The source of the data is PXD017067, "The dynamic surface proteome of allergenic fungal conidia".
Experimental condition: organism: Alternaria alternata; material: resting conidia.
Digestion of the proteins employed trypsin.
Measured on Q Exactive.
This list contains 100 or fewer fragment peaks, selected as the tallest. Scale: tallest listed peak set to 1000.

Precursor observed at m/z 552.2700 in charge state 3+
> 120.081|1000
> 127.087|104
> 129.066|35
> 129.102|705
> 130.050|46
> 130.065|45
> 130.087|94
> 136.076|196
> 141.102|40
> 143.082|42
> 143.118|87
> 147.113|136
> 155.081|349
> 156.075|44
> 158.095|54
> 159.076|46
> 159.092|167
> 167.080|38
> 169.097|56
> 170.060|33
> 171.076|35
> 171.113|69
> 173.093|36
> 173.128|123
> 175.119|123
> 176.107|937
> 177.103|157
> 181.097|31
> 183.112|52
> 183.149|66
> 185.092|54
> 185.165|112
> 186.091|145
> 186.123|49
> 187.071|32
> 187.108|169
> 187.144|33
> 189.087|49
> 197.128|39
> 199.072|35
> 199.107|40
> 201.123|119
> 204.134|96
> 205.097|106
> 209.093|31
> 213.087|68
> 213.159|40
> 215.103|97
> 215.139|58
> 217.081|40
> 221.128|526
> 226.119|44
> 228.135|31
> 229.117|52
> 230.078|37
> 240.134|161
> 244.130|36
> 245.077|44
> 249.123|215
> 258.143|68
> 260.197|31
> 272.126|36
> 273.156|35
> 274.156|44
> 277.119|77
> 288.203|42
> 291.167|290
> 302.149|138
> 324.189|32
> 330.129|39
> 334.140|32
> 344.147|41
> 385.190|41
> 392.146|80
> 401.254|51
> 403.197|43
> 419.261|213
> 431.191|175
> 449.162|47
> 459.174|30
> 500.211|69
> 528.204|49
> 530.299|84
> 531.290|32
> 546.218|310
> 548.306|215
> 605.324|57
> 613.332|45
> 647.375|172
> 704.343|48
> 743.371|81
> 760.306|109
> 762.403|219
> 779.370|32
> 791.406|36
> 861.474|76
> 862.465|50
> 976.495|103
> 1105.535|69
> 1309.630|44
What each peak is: 120.081 immonium F, 129.102 y1-18, 130.087 y1-17, 147.113 y1, 186.123 y2-18, 187.108 y2-17, 204.134 y2, 221.128 a2, 249.123 b2, 273.156 y3-18, 291.167 y3, 302.149 int. PGF, 324.189 y6^2, 330.129 int. DVD, 334.140 int. GFE, 344.147 int. EDV, 385.190 b4-18, 392.146 int. FED, 401.254 y4-18, 403.197 b4, 419.261 y4, 431.191 int. PGFE, 459.174 int. EDVD, 530.299 y5-18, 546.218 int. PGFED, 548.306 y5, 647.375 y6, 762.403 y7, 861.474 y8, 976.495 y9, 1105.535 y10, 1309.630 y12
Suggested sequence: FTPGFEDVDVEKSGK
Probability correct: 0.99
Not ruled out: none
PTMs: none; Formula: C74H111N17O26; Calculated monoisotopic mass: 1653.7886 Da; Cleavages seen: 13 of 14